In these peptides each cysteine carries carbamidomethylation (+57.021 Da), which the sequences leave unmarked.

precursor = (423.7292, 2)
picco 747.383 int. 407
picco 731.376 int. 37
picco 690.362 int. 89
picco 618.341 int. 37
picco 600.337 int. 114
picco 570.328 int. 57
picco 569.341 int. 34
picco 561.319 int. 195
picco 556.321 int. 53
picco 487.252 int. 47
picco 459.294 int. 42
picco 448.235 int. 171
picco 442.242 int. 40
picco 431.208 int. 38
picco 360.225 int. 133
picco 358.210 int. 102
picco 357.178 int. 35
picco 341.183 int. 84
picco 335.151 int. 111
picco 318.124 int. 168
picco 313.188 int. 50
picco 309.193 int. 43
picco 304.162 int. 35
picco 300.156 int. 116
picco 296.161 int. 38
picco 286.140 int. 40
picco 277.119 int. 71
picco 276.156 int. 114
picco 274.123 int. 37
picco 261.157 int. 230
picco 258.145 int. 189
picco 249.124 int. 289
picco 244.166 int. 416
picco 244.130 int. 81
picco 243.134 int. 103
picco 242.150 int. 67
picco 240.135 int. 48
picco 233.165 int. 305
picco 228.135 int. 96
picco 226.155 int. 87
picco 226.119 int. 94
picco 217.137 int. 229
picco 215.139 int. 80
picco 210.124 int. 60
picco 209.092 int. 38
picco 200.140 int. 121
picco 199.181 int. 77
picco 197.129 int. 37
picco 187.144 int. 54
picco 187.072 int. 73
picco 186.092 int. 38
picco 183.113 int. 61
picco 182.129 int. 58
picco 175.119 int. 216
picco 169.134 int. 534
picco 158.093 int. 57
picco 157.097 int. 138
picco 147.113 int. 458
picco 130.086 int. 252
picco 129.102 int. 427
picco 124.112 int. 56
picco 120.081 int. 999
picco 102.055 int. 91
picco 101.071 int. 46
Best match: VGELLCR
Confidence: 0.99
Calculated mass: 845.4429 Da; Matched intensity: 28%; Bonds covered: 6 of 6; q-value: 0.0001; Protein: Trk system potassium uptake protein TrkA (trkA, D5RB08); Taxon: Fusobacterium nucleatum; Order taken from the database: none
Assignments:
picco 747.383 int. 407 <y6>
picco 731.376 int. 37 <?>
picco 690.362 int. 89 <y5>
picco 618.341 int. 37 <?>
picco 600.337 int. 114 <?>
picco 570.328 int. 57 <?>
picco 569.341 int. 34 <?>
picco 561.319 int. 195 <y4>
picco 556.321 int. 53 <?>
picco 487.252 int. 47 <?>
picco 459.294 int. 42 <?>
picco 448.235 int. 171 <y3>
picco 442.242 int. 40 <?>
picco 431.208 int. 38 <y3-NH3>
picco 360.225 int. 133 <?>
picco 358.210 int. 102 <?>
picco 357.178 int. 35 <?>
picco 341.183 int. 84 <?>
picco 335.151 int. 111 <y2>
picco 318.124 int. 168 <y2-NH3>
picco 313.188 int. 50 <?>
picco 309.193 int. 43 <?>
picco 304.162 int. 35 <?>
picco 300.156 int. 116 <internal GEL>
picco 296.161 int. 38 <?>
picco 286.140 int. 40 <b3>
picco 277.119 int. 71 <?>
picco 276.156 int. 114 <?>
picco 274.123 int. 37 <?>
picco 261.157 int. 230 <?>
picco 258.145 int. 189 <a3>
picco 249.124 int. 289 <?>
picco 244.166 int. 416 <?>
picco 244.130 int. 81 <?>
picco 243.134 int. 103 <?>
picco 242.150 int. 67 <?>
picco 240.135 int. 48 <?>
picco 233.165 int. 305 <?>
picco 228.135 int. 96 <?>
picco 226.155 int. 87 <?>
picco 226.119 int. 94 <?>
picco 217.137 int. 229 <?>
picco 215.139 int. 80 <?>
picco 210.124 int. 60 <?>
picco 209.092 int. 38 <?>
picco 200.140 int. 121 <?>
picco 199.181 int. 77 <?>
picco 197.129 int. 37 <?>
picco 187.144 int. 54 <?>
picco 187.072 int. 73 <?>
picco 186.092 int. 38 <?>
picco 183.113 int. 61 <?>
picco 182.129 int. 58 <?>
picco 175.119 int. 216 <y1>
picco 169.134 int. 534 <?>
picco 158.093 int. 57 <y1-NH3>
picco 157.097 int. 138 <b2>
picco 147.113 int. 458 <?>
picco 130.086 int. 252 <?>
picco 129.102 int. 427 <a2>
picco 124.112 int. 56 <?>
picco 120.081 int. 999 <?>
picco 102.055 int. 91 <immonium E>
picco 101.071 int. 46 <?>
Apparently also in the isolation window: LMLENPK, 2+, precursor 422.73. Ions: 147.113 y1 | 244.166 y2 | 358.210 y3 | 487.252 y4 | 600.337 y5 | 731.376 y6

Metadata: The biological source of the sample is Fusobacterium nucleatum subsp. nucleatum ATCC 23726. Conditions of this sample: strain: ATCC 23726; material: cells; genome: NZ_CP028109.1. The protease here was trypsin. These are HCD spectra acquired on Orbitrap Fusion.